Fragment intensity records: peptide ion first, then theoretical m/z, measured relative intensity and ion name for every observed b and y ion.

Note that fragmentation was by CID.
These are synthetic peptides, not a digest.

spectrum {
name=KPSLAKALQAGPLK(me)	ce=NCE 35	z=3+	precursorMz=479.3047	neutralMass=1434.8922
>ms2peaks
1) 654.406; 100.00 = y13++
2) 605.880; 21.00 = y12++
3) 499.324; 13.00 = y5
4) 428.287; 9.00 = y4
5) 627.382; 9.00 = y6
6) 470.303; 6.00 = y9++
7) 811.504; 6.00 = y8
8) 405.266; 5.00 = b8++
9) 497.308; 5.00 = b5
10) 638.393; 5.00 = b13++
11) 226.155; 4.00 = b2
12) 469.295; 4.00 = b9++
13) 505.821; 4.00 = y10++
14) 562.364; 4.00 = y11++
15) 625.403; 4.00 = b6
16) 740.466; 4.00 = y7
17) 161.128; 2.00 = y1
18) 314.195; 2.00 = y6++
19) 348.724; 2.00 = b7++
20) 370.737; 2.00 = y7++
21) 371.265; 2.00 = y3
22) 426.271; 2.00 = b4
23) 504.814; 2.00 = b10++
24) 696.440; 2.00 = b7
25) 313.187; 1.00 = b3
26) 406.255; 1.00 = y8++
27) 809.524; 1.00 = b8
28) 939.599; 1.00 = y9
}

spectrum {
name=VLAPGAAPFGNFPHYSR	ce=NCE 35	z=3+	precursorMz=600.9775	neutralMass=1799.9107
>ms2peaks
1) 759.368; 100.00 = y14++
2) 794.886; 33.34 = y15++
3) 284.197; 7.69 = b3
4) 611.294; 7.69 = y10++
5) 213.160; 6.41 = b2
6) 646.812; 5.13 = y11++
7) 710.841; 3.85 = y13++
8) 580.345; 2.57 = b7
9) 682.331; 2.57 = y12++
10) 509.308; 1.28 = b6
}

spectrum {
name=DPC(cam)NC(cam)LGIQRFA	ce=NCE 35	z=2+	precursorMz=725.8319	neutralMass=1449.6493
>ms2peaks
1) 691.389; 100.00 = y6
2) 521.283; 81.01 = y4
3) 681.308; 75.00 = b11++
4) 930.381; 58.98 = b8
5) 668.318; 52.00 = y11++
6) 607.774; 49.00 = b10++
7) 760.275; 45.00 = b6
8) 393.224; 38.99 = y3
9) 804.473; 37.99 = y7
10) 1078.546; 31.01 = y9
11) 964.503; 28.00 = y8
12) 1058.439; 25.00 = b9
13) 634.367; 24.00 = y5
14) 619.792; 22.00 = y10++
15) 647.191; 20.00 = b5
16) 817.297; 16.00 = b7
17) 487.161; 12.00 = b4
18) 1214.541; 12.00 = b10
19) 373.118; 10.00 = b3
20) 539.777; 7.00 = y9++
21) 1238.577; 6.00 = y10
22) 237.123; 4.00 = y2
}

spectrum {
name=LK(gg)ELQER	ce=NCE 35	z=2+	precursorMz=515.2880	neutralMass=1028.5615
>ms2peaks
1) 674.347; 100.00 = y5
2) 458.746; 58.98 = y6++
3) 545.304; 26.00 = y4
4) 356.229; 22.00 = b2
5) 485.272; 18.99 = b3
6) 432.220; 16.00 = y3
7) 304.162; 12.00 = y2
8) 175.119; 9.00 = y1
9) 598.356; 8.00 = b4
10) 855.457; 7.00 = b6
11) 726.414; 6.00 = b5
12) 428.232; 3.00 = b6++
13) 916.485; 3.00 = y6
14) 273.156; 1.00 = y4++
15) 299.682; 1.00 = b4++
16) 337.677; 1.00 = y5++
17) 363.711; 1.00 = b5++
}

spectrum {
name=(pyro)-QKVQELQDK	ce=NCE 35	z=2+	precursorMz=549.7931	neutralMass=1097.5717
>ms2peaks
1) 596.304; 100.00 = b5
2) 503.282; 56.01 = y4
3) 390.198; 43.99 = y3
4) 952.473; 35.01 = b8
5) 262.140; 30.00 = y2
6) 430.230; 14.00 = y7++
7) 476.740; 7.00 = b8++
8) 709.388; 7.00 = b6
9) 355.198; 6.00 = b6++
10) 467.261; 6.00 = b4
11) 240.134; 4.00 = b2
12) 339.203; 4.00 = b3
13) 494.277; 4.00 = y8++
14) 632.325; 3.00 = y5
15) 837.446; 3.00 = b7
16) 859.452; 3.00 = y7
17) 380.695; 2.00 = y6++
18) 419.227; 2.00 = b7++
19) 760.384; 2.00 = y6
20) 298.656; 1.00 = b5++
}

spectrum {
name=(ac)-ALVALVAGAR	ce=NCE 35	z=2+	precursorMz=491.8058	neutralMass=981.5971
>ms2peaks
1) 303.178; 100.00 = y3
2) 680.434; 89.99 = b7
3) 609.397; 50.98 = b6
4) 374.215; 42.99 = y4
5) 657.404; 34.01 = y7
6) 473.283; 31.01 = y5
7) 397.245; 28.00 = b4
8) 510.329; 26.00 = b5
9) 586.367; 24.00 = y6
10) 326.207; 21.00 = b3
11) 737.456; 14.00 = b8
12) 246.156; 13.00 = y2
13) 227.139; 9.00 = b2
14) 808.493; 6.00 = b9
15) 435.282; 5.00 = y9++
16) 756.473; 5.00 = y8
17) 175.119; 4.00 = y1
18) 378.740; 2.00 = y8++
}

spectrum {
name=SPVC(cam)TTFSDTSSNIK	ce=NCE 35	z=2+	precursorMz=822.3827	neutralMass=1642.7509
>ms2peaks
1) 851.411; 100.00 = y8
2) 1200.574; 91.94 = y11
3) 998.479; 87.11 = y9
4) 1099.527; 87.11 = y10
5) 1360.605; 75.83 = y12
6) 778.867; 54.83 = y14++
7) 649.352; 41.94 = y6
8) 764.378; 33.86 = y7
9) 995.414; 25.81 = b9
10) 793.355; 24.19 = b7
11) 730.340; 19.36 = y13++
12) 444.191; 17.74 = b4
13) 1459.673; 17.74 = y13
14) 545.239; 16.13 = b5
15) 548.304; 16.13 = y5
16) 284.160; 14.51 = b3
17) 680.806; 11.29 = y12++
18) 1096.462; 11.29 = b10
19) 1497.653; 11.29 = b14
20) 461.272; 9.68 = y4
21) 646.286; 9.68 = b6
22) 1183.494; 9.68 = b11
23) 374.240; 8.06 = y3
24) 880.387; 8.06 = b8
25) 1384.568; 6.45 = b13
26) 260.197; 4.84 = y2
27) 426.209; 4.84 = y8++
28) 1270.526; 4.84 = b12
29) 499.743; 1.61 = y9++
}

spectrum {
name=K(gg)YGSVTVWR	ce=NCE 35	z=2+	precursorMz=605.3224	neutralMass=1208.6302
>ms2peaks
1) 804.436; 100.00 = y7
2) 561.314; 29.00 = y4
3) 406.208; 26.00 = b2
4) 361.198; 17.00 = y2
5) 660.383; 12.00 = y5
6) 747.415; 12.00 = y6
7) 849.446; 12.00 = b7
8) 649.330; 11.00 = b5
9) 460.267; 10.00 = y3
10) 967.500; 9.00 = y8
11) 750.378; 8.00 = b6
12) 463.230; 7.00 = b3
13) 550.262; 7.00 = b4
14) 1035.526; 5.00 = b8
15) 484.253; 3.00 = y8++
16) 175.119; 2.00 = y1
17) 275.635; 2.00 = b4++
18) 518.267; 2.00 = b8++
19) 330.695; 1.00 = y5++
20) 374.211; 1.00 = y6++
21) 375.693; 1.00 = b6++
}

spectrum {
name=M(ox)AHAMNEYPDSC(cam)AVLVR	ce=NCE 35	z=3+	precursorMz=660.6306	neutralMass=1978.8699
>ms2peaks
1) 508.763; 100.00 = y9++
2) 964.365; 48.00 = b8
3) 1016.519; 43.99 = y9
4) 482.686; 38.99 = b8++
5) 797.310; 24.00 = b14++
6) 632.242; 18.01 = b11++
7) 387.271; 17.00 = y3
8) 590.295; 17.00 = y10++
9) 903.386; 17.00 = b16++
10) 486.340; 15.00 = y4
11) 557.377; 15.00 = y5
12) 747.776; 15.00 = b13++
13) 853.852; 15.00 = b15++
14) 801.302; 14.00 = b7
15) 712.257; 12.00 = b12++
16) 401.155; 10.00 = b7++
17) 460.237; 8.00 = y8++
18) 531.213; 8.00 = b9++
19) 804.440; 8.00 = y7
20) 558.216; 7.00 = b5
21) 919.467; 7.00 = y8
22) 717.408; 6.00 = y6
23) 274.187; 5.00 = y2
24) 402.723; 5.00 = y7++
25) 588.726; 4.00 = b10++
26) 672.259; 4.00 = b6
27) 359.207; 3.00 = y6++
28) 427.176; 2.00 = b4
29) 654.816; 2.00 = y11++
30) 777.358; 2.00 = y13++
31) 812.877; 2.00 = y14++
32) 881.406; 2.00 = y15++
33) 1061.418; 2.00 = b9
34) 1176.445; 2.00 = b10
35) 1179.583; 2.00 = y10
36) 243.674; 1.00 = y4++
37) 356.139; 1.00 = b3
}

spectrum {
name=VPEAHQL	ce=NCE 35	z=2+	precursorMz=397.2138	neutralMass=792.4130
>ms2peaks
1) 347.680; 100.00 = y6++
2) 597.299; 11.00 = y5
3) 694.352; 10.00 = y6
4) 331.666; 8.00 = b6++
5) 197.128; 4.00 = b2
6) 534.267; 4.00 = b5
7) 260.160; 2.00 = y2
8) 468.257; 2.00 = y4
9) 326.171; 1.00 = b3
}

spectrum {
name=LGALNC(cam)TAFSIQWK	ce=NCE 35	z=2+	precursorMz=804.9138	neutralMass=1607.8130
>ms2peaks
1) 661.367; 100.00 = y5
2) 1254.594; 89.99 = y10
3) 980.520; 85.01 = y8
4) 1140.551; 83.98 = y9
5) 879.472; 62.01 = y7
6) 461.251; 39.99 = y3
7) 574.335; 37.01 = y4
8) 333.192; 28.00 = y2
9) 1276.635; 26.00 = b12
10) 719.861; 24.00 = y12++
11) 684.342; 21.00 = y11++
12) 948.461; 21.00 = b9
13) 469.277; 15.00 = b5
14) 1148.577; 15.00 = b11
15) 1462.715; 14.00 = b13
16) 1035.493; 13.00 = b10
17) 730.355; 10.00 = b7
18) 808.435; 9.00 = y6
19) 748.372; 8.00 = y13++
20) 242.150; 7.00 = b3
21) 355.234; 7.00 = b4
22) 629.308; 7.00 = b6
23) 570.779; 5.00 = y9++
24) 627.800; 5.00 = y10++
25) 1367.678; 5.00 = y11
26) 490.764; 2.00 = y8++
27) 1438.715; 2.00 = y12
}